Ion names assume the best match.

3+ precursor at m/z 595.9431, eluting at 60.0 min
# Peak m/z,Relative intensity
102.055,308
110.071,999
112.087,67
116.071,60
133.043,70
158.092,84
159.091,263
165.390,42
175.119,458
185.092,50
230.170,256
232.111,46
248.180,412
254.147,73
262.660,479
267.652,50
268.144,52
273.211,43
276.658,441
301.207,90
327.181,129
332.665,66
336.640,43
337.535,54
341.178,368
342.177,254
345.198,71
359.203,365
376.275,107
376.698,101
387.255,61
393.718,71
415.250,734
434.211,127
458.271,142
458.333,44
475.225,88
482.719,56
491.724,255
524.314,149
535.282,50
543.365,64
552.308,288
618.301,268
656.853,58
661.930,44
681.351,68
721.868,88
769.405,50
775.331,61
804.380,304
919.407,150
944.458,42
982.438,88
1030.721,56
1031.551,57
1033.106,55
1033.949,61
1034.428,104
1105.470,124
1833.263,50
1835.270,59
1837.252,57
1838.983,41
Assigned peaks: y(1) (175.119), y(3) (359.203), y(4) (458.271), y(5) (618.301), y(6) (804.380), y(7) (919.407), y(8) (1034.428), y(9) (1105.470), b(1) (301.207), b(2) (415.250), b(3) (552.308), b(3)(2+) (276.658), b(4) (681.351), b(4)(2+) (341.178), b(5)(2+) (376.698), b(6)(2+) (434.211), b(7) (982.438), b(7)(2+) (491.724), y(1)-17 (158.092), y(3)-17 (342.177), b(3)-17 (535.282), b(3)-18(2+) (267.652), b(3)-17(2+) (268.144), b(4)-17(2+) (332.665), b(7)-18(2+) (482.719), a(1) (273.211), a(2) (387.255), a(3) (524.314), PS internal (185.092), Imm-E (102.055), Imm-H (110.071), Imm-R-17 (112.087), Imm-C(cam) (133.043), Imm-W (159.091), tag ion (230.170)
Candidate: [TMT6plex]-ANHEADDWC[Carbamidomethyl]VPSR
Confidence in the match: almost certain
PTMs: a TMT 6/10/11-plex tag on the N-terminus and carbamidomethylation on C9
Precursor error: -1.6 ppm
Explained intensity: 74%
Protein match: [Pyruvate dehydrogenase (acetyl-transferring)] kinase isozyme 1, mitochondrial (Pdk1, Q8BFP9)
Organism: Mus musculus
Measured neutral mass: 1784.807 Da
Order taken from the database: P11-S12

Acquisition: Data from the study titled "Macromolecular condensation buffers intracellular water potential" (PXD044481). Species of origin: Mus musculus. Conditions of this sample: material: primary lung fibroblasts; tmt channels: control, hypoosmotic, hyperosmotic, low temperature, high temperature (duplicates) mixed in one run. Cleavage enzyme: trypsin. Run on Q Exactive, fragmented with HCD.